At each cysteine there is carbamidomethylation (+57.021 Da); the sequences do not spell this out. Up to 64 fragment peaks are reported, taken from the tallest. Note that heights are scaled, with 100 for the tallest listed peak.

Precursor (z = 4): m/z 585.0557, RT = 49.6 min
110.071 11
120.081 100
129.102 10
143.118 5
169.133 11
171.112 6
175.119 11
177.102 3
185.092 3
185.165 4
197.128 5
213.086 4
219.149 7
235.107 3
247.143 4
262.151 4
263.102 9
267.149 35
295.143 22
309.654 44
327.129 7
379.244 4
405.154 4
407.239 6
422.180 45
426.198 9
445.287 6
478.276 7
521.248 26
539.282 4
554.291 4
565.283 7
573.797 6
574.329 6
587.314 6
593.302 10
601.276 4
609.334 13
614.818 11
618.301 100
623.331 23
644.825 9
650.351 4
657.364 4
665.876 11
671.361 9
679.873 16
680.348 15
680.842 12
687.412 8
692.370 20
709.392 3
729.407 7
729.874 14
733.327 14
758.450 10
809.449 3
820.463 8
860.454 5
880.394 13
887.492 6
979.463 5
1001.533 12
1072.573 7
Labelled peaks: 120.08 [imm(F)], 618.30 [y5], 422.18 [y3], 309.65 [y5++], 521.25 [y4], 623.33 [b12++], 692.37 [b7], 679.87 [b13++], 733.33 [y6], 880.39 [y7], 169.13 [PV-CO internal], 175.12 [y1], 110.07 [imm(H)], 614.82 [b12-NH3++], 593.30 [b6], 263.10 [FD internal], 671.36 [b13-NH3++], 426.20 [PDNV internal], 644.83 [y11-NH3++], 820.46 [b8], 219.15 [VF-CO internal], 478.28 [b5], 565.28 [b11-NH3++], 327.13 [PDN internal], 729.41 [b14++], 407.24 [b4], 171.11 [b2], 573.80 [b11++], 979.46 [y8], 197.13 [PV internal], 143.12 [a2], 860.45 [b16++], 213.09 [PD internal], 262.15 [y2], 405.15 [y3-NH3], 247.14 [VF internal], 539.28 [PDNVL internal], 601.28 [y5-NH3], 379.24 [a4], 185.09 [PD-CO internal], 235.11 [FD-CO internal]
Proposed peptides:
1) GLVHADVKPDNVLVFDPVCSR | 99%
Modified residues: only the fixed ones | Mass error: -0.4 ppm | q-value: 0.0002 | From protein: Uncharacterized serine/threonine-protein kinase SBK3 (SBK3, P0C264) | Location: 158-178 | Taxon: Homo sapiens | Measured neutral mass: 2336.194 Da | Residues the ladder does not order: G1-L2, V3-H4, P9-N11
Likely also present: FFVADTANEALEAAKR [z=3] - 295.14 [b2], 445.29 [y4], 574.33 [y5], 687.41 [y6], 758.45 [y7], 887.49 [y8], 1001.53 [y9], 1072.57 [y10]

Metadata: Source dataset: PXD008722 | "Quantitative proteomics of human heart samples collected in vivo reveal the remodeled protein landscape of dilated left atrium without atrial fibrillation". Sample source (organism): Homo sapiens. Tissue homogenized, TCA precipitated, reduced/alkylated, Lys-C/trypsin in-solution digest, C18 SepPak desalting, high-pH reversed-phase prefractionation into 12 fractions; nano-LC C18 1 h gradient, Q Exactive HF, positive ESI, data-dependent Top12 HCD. Sample details: material: right atrium biopsy; clinical group: mitral valve regurgitation; fraction: 12. Protein cleavage by trypsin. Fragmented by HCD.